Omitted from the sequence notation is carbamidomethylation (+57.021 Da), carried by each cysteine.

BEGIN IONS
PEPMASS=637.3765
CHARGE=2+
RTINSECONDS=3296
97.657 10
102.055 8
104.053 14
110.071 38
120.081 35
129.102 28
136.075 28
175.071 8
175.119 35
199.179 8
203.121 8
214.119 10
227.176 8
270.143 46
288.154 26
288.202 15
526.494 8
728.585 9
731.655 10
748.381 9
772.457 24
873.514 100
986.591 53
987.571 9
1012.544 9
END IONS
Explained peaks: {"y1 +R": 175.119, "y2 +L": 288.202, "y5 +EK(gg)L": 772.457, "y6 +T": 873.514, "y7 +L": 986.591, "b2 +SS": 175.071, "b3 +L": 288.154, "b3-H2O": 270.143, "internal-LL-CO": 199.179, "internal-LL": 227.176, "immonium E": 102.055}
Rank 1: SSLLTEK(gg)LLR - near certain, 99%
Mods: a diglycine remnant of ubiquitin on K7 | Monoisotopic mass: 1272.7401 Da | Share of listed intensity explained: 60% | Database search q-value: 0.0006 | Neutral mass: 1272.738 Da | Order taken from the database: E6-L8

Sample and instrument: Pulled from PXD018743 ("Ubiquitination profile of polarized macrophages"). Species: Mus musculus. Conditions of this sample: material: macrophages; treatment: interleukin-4; extract: K-ε-GG ubiquitin remnant peptide enrichment. The proteins underwent trypsin digestion. The spectra come from Q Exactive, and fragmentation was by HCD.